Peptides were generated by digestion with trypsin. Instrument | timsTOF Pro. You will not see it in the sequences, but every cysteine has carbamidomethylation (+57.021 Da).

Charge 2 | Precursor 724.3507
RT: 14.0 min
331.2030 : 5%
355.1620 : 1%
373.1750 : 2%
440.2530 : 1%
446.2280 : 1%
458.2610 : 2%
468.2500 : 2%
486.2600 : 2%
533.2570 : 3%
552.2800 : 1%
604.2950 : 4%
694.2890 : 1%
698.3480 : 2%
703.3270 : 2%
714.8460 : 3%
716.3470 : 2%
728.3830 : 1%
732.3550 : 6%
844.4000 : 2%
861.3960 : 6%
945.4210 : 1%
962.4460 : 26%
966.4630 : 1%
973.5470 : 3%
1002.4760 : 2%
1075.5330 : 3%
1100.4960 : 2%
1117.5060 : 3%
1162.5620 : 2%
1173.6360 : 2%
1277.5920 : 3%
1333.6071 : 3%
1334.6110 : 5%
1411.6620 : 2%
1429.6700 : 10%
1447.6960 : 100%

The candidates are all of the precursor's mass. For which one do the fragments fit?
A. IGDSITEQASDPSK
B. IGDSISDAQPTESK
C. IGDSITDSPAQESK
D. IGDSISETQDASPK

Answer: A

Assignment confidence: high
Annotated peaks: 1447.6960 -> p | 962.4460 -> y9 | 861.3960 -> y8 | 732.3550 -> y7 | 1334.6110 -> y13 | 331.2030 -> y3 | 604.2950 -> y6 | 533.2570 -> y5 | 1117.5060 -> b11 | 1277.5920 -> y12 | 1075.5330 -> y10 | 458.2610 -> a5 | 844.4000 -> b8 | 468.2500 -> b5-H2O | 1162.5620 -> y11 | 486.2600 -> b5 | 716.3470 -> b7 | 1002.4760 -> b10 | 373.1750 -> b4 | 698.3480 -> b7-H2O | 945.4210 -> y9-NH3 | 446.2280 -> y4 | 355.1620 -> b4-H2O